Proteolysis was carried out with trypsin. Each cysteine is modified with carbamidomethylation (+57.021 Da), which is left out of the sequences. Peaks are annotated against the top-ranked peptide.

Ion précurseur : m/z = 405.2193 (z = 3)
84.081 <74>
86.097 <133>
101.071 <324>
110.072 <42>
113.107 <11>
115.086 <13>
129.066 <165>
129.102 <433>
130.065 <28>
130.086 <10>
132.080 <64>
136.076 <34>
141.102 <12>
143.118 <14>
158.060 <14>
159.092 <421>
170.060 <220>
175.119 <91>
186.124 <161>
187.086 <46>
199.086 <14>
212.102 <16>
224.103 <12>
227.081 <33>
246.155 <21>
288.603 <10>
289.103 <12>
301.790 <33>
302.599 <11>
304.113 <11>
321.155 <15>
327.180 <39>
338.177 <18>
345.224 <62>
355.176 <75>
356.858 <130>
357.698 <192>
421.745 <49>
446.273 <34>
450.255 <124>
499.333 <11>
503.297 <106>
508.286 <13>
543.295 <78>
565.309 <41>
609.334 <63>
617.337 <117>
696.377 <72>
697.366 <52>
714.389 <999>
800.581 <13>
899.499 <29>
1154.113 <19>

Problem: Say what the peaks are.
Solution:
| m/z | ion |
|---|---|
| 175.119 | y1 +R |
| 246.155 | y2 +A |
| 345.224 | y3 +V |
| 446.273 | y4 +T |
| 503.297 | y5 +G |
| 617.337 | y6 +N |
| 714.389 | y7 +P |
| 357.698 | y7 2+ |
| 421.745 | y8 2+ +K |
| 899.499 | y9 +G |
| 450.255 | y9 2+ |
| 543.295 | y10 2+ +W |
| 129.066 | b2 +GA |
| 696.377 | y7-H2O |
| 697.366 | y7-NH3 |
| 101.071 | a2 |
| 186.124 | int(GK) |
| 212.102 | int(PN) |
| 84.081 | immonium K-NH3 |
| 159.092 | immonium W |

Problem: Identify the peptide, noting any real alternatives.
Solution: GAWGKPNGTVAR
Confidence: 99%

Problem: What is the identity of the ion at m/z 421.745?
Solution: The ion y8 2+ accounts for m/z 421.745: the last 8 residues (KPNGTVAR), charge 2+.

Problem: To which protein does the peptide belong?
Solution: Uncharacterized protein (SMACR_05514, A0A8S8ZXK1), residues 117 to 128.

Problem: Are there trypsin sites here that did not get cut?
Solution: No site was missed.

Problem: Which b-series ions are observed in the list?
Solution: b2.